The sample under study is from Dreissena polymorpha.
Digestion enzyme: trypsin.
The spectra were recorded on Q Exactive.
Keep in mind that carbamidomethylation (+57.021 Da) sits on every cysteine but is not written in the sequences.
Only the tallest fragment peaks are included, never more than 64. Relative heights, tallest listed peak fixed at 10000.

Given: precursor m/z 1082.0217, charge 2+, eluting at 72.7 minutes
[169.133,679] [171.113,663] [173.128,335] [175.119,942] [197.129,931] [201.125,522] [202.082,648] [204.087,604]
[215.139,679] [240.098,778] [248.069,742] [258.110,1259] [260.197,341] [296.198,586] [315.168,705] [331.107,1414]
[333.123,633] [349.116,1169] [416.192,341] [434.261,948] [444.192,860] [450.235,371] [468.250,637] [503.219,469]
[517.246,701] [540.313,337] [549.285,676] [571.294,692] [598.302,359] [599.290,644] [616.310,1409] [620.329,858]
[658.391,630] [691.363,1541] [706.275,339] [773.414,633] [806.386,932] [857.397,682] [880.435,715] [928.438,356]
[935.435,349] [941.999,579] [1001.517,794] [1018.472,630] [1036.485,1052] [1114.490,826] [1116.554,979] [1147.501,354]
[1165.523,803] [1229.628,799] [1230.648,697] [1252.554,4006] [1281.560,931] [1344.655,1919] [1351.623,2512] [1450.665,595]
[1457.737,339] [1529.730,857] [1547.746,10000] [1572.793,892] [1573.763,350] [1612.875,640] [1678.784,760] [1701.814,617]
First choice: SCTIEDIDIDEVDNNAVIK (prob. 90%)
Monoisotopic mass: 2162.0049 Da | Mass error: +11.1 ppm | Measured neutral mass: 2162.029 Da
Explained peaks:
1344.66	y12
331.11	b3-H2O
349.12	b3
1116.55	y10
1572.79	y14
444.19	b4-H2O
1229.63	y11
1001.52	y9
248.07	b2
773.41	y7
658.39	y6
1701.81	y15
260.20	y2
706.28	b6
1457.74	y13